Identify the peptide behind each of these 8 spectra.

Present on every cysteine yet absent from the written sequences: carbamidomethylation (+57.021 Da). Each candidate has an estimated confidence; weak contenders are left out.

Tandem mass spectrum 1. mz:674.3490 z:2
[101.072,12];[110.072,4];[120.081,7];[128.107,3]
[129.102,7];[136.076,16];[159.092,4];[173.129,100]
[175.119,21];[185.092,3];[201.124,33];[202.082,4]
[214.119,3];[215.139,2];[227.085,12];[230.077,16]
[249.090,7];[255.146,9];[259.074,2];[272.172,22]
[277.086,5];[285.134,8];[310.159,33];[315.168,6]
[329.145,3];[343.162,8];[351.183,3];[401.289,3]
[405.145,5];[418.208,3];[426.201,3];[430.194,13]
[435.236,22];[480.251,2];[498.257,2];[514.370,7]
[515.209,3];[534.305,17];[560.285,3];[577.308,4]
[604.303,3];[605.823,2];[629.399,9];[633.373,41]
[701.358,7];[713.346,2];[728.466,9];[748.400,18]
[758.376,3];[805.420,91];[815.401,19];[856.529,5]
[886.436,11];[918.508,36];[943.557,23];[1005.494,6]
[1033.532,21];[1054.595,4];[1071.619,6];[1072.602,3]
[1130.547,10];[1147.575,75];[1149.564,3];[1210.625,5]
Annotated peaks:
  136.076 Y immonium
  173.129 a2
  175.119 y1
  201.124 b2
  202.082 int ND-CO
  214.119 int VN
  230.077 int ND
  255.146 y2-NH3
  272.172 y2
  315.168 b3
  329.145 int VND
  343.162 int NDL
  418.208 y3-NH3
  430.194 b4
  435.236 y3
  534.305 y4
  633.373 y5
  748.400 y6
  805.420 y7
  918.508 y8
  1033.532 y9
  1130.547 y10-NH3
  1147.575 y10
First choice: TVNDLGDVVYPR (0.99)
Formula: C59H94N16O20
Explained intensity: 69%
Cleavages seen: 10 of 11
Protein match: T-complex protein 1 subunit alpha (Tb11.01.8510, Q381B0)
Position in protein: 138-149
Protein's organism: Trypanosoma brucei
Neutral mass: 1346.683 Da

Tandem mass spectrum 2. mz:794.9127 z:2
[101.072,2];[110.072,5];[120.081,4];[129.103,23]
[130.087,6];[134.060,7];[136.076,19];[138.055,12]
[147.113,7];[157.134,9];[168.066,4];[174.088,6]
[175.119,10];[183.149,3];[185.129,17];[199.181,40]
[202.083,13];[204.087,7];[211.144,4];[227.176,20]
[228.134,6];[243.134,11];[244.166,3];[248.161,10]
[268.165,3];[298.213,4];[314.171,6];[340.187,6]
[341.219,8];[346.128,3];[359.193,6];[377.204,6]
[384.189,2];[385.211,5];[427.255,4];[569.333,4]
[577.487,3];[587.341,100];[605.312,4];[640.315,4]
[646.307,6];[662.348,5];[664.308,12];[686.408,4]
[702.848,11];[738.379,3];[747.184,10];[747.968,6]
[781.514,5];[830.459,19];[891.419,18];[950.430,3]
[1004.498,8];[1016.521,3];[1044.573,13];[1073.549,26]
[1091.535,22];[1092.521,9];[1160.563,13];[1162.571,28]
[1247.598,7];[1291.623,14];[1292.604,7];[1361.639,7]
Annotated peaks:
  157.134 a2
  175.119 y1
  185.129 b2
  298.213 b3
  314.171 int AIE
  359.193 int EKT
  385.211 int AIEA
  427.255 b4
  646.307 y11++
  662.348 y5
  702.848 y12++
  738.379 y13++
  891.419 y7
  1004.498 y8
  1091.535 y9
  1162.571 y10
  1291.623 y11
First choice: LAIEASLNDEEKTR (0.99)
Formula: C66H113N19O26
Explained intensity: 26%
Cleavages seen: 9 of 13
Protein match: Cilia- and flagella-associated protein 36 (Tb10.70.1130, Q38B23)
Position in protein: 147-160
Protein's organism: Trypanosoma brucei
Neutral mass: 1587.811 Da

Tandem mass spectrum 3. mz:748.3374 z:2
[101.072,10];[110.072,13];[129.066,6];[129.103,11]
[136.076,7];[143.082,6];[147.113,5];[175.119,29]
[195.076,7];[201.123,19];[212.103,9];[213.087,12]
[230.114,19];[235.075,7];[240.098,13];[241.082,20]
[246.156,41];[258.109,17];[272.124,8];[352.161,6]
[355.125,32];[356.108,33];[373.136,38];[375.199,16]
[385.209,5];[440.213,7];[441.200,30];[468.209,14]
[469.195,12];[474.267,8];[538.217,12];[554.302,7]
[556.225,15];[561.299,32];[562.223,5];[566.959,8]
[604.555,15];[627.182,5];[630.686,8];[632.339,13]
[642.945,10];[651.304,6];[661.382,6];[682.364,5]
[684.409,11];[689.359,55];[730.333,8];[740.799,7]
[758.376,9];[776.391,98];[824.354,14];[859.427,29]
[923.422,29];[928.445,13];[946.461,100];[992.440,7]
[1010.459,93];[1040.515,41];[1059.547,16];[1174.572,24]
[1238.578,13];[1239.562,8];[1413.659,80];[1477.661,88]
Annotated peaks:
  101.072 a1
  129.066 int GA
  175.119 y1
  201.123 int IS
  230.114 a2
  235.075 int SM(ox)
  240.098 b2-H2O
  241.082 b2-NH3
  246.156 y2
  258.109 b2
  355.125 b3-H2O
  356.108 b3-NH3
  373.136 b3
  375.199 y3
  468.209 b4-H2O
  469.195 b4-NH3
  474.267 y4
  556.225 b5-NH3
  561.299 y5
  632.339 y6
  689.359 y7
  758.376 y8-H2O
  776.391 y8
  859.427 y9-CH4SO
  923.422 y9
  946.461 y10-CH4SO
  992.440 y10-H2O
  1010.459 y10
  1059.547 y11-CH4SO
  1174.572 y12-CH4SO
  1238.578 y12
First choice: QEDISM(ox)SGASVEAR (0.99)
Formula: C58H98N18O26S
Explained intensity: 64%
Cleavages seen: 12 of 13
Protein match: 3-methylcrotonyl-CoA carboxylase, putative (Tb08.10K10.840, Q57YQ4)
Position in protein: 341-354
Protein's organism: Trypanosoma brucei
Neutral mass: 1494.660 Da

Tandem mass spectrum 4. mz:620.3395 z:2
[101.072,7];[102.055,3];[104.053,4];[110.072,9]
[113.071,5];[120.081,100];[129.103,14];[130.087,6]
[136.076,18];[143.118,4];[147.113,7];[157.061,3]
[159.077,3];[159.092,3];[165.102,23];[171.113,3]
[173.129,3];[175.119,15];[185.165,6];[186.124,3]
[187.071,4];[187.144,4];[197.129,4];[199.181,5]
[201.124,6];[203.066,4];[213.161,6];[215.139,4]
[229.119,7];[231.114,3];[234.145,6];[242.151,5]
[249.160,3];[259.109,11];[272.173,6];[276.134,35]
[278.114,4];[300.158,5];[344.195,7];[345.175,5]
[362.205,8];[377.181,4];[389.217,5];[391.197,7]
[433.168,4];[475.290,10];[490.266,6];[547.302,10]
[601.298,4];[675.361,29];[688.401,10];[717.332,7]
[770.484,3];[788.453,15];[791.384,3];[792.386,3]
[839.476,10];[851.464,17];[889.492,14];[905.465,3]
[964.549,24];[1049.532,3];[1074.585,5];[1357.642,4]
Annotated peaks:
  101.072 Q immonium
  120.081 F immonium
  129.103 y1-H2O
  130.087 y1-NH3
  136.076 Y immonium
  147.113 y1
  185.165 int VI-CO
  213.161 int VI
  234.145 y2
  242.151 int QL
  259.109 b2-NH3
  276.134 b2
  278.114 int YN
  344.195 y3-H2O
  345.175 y3-NH3
  362.205 y3
  377.181 int YNV
  389.217 b3
  391.197 int LYN
  475.290 y4
  490.266 int LYNV
  688.401 y6
  851.464 y7
  964.549 y8
First choice: FQLYNVIQSK (0.99)
Formula: C58H90N14O16
Explained intensity: 56%
Cleavages seen: 7 of 9
Protein match: ODAD1 central coiled coil region domain-containing protein (Tb07.10C21.340, Q582I1)
Position in protein: 378-387
Protein's organism: Trypanosoma brucei
Neutral mass: 1238.664 Da

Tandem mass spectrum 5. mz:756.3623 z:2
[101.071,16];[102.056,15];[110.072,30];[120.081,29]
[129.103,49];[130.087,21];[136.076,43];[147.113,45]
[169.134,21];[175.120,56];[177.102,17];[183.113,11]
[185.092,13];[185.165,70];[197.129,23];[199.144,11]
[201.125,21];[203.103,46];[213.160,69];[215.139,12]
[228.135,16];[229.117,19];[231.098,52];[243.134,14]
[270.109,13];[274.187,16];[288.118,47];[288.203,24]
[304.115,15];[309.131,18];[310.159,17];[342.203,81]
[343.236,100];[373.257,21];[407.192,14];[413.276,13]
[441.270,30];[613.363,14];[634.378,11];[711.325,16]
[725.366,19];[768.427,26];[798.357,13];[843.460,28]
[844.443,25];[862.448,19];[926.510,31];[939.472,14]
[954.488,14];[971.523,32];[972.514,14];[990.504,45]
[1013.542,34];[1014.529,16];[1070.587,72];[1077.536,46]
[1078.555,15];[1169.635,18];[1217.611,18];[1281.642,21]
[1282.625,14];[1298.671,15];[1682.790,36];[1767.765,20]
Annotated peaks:
  102.056 E immonium
  120.081 F immonium
  175.120 y1
  203.103 a2
  231.098 b2
  270.109 b3-H2O
  274.187 y2
  288.118 b3
  373.257 y3
  844.443 y7-H2O
  862.448 y7
  926.510 y9-CH4SO
  990.504 y9
  1013.542 y10-CH4SO
  1077.536 y10
  1281.642 y12
First choice: TEGFSGADM(ox)NLVVR (0.99)
Formula: C63H102N18O23S
Explained intensity: 29%
Cleavages seen: 8 of 13
Protein match: Katanin p60 ATPase-containing subunit A1 (KATNA1, Q38CB9)
Position in protein: 600-613
Protein's organism: Trypanosoma brucei
Neutral mass: 1510.710 Da

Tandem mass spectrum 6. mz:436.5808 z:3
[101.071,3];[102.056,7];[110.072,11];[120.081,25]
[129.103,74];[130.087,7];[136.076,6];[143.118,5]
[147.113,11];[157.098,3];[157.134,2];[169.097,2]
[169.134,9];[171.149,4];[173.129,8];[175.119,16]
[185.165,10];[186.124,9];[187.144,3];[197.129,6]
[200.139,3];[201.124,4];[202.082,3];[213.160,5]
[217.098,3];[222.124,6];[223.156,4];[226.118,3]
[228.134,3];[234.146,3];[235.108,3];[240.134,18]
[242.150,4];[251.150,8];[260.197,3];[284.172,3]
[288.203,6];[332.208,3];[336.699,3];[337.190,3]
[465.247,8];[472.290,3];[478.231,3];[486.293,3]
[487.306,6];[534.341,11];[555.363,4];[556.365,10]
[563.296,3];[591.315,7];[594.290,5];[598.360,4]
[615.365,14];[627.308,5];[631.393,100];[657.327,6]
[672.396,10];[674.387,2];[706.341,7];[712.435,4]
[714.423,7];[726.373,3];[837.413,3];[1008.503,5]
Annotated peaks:
  101.071 Q immonium
  102.056 E immonium
  110.072 H immonium
  129.103 y1-H2O
  130.087 y1-NH3
  147.113 y1
  185.165 a2
  213.160 b2
  284.172 y2
  627.308 y5
  726.373 y6
  837.413 y7-NH3
First choice: LVLQQVVDEHK (0.90)
Formula: C58H98N16O18
Explained intensity: 26%
Cleavages seen: 5 of 10
Protein match: DNA polymerase sigma, putative (Tb08.29O4.140, Q57VP5)
Position in protein: 674-684
Protein's organism: Trypanosoma brucei
Neutral mass: 1306.721 Da

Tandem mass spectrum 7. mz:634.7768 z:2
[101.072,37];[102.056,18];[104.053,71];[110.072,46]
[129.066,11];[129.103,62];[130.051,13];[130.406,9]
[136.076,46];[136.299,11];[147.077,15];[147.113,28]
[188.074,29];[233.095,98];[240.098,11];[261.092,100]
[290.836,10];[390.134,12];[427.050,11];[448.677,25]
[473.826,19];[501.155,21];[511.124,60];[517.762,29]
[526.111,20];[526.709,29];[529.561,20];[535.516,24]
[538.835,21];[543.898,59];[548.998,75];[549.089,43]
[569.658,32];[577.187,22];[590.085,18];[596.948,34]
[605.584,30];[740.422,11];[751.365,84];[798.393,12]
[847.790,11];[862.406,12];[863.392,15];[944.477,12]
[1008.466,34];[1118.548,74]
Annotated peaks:
  101.072 Q immonium
  102.056 E immonium
  104.053 M immonium
  129.103 y1-H2O
  147.113 y1
  233.095 a2
  261.092 b2
  390.134 b3
  751.365 y6
  862.406 y7-NH3
  1008.466 y8
First choice: MEEQSQEM(ox)IK (0.90)
Formula: C50H85N13O21S2
Explained intensity: 38%
Cleavages seen: 4 of 9
Protein match: Intraflagellar transport protein-like protein (Tb07.28B13.700, Q57WF2)
Position in protein: 458-467
Protein's organism: Trypanosoma brucei
Neutral mass: 1267.539 Da

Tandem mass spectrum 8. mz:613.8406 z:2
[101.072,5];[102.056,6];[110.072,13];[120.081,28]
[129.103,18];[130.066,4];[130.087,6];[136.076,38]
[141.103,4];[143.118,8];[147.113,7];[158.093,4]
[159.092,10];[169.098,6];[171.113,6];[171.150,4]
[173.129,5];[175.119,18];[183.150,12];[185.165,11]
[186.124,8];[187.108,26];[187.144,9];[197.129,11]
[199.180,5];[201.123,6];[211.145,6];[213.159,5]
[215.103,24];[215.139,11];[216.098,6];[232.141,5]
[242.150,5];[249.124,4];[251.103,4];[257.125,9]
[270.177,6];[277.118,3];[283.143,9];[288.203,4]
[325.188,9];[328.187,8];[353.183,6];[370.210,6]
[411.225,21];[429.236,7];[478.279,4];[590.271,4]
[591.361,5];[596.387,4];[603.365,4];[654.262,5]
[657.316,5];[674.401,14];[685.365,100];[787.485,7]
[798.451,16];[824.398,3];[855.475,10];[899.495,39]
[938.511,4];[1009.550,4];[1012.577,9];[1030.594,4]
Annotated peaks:
  102.056 E immonium
  158.093 y1-NH3
  175.119 y1
  183.150 int LP-CO
  185.165 int VI-CO
  187.108 a2
  187.144 int IT-CO
  197.129 int IT-H2O
  211.145 int LP
  213.159 int VI
  215.103 b2
  215.139 int IT
  232.141 y2
  325.188 int PIN
  328.187 b3
  411.225 b4-H2O
  429.236 b4
  685.365 y6
  798.451 y7
  899.495 y8
  1012.577 y9
First choice: DVITLPINEGR (0.99)
Formula: C53H91N15O18
Explained intensity: 53%
Cleavages seen: 6 of 10
Protein match: Hexosyltransferase (Tb03.2H15.430, Q57VH7)
Position in protein: 150-160
Protein's organism: Trypanosoma brucei
Neutral mass: 1225.667 Da

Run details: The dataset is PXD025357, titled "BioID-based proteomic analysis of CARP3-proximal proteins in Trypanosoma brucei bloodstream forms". The material is from Trypanosoma brucei. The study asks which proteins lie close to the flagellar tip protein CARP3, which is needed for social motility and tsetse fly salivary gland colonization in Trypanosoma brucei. Cleaved with trypsin. Acquired on Q Exactive. Where isotope peaks gave a fragment's charge, it was converted to its singly charged m/z.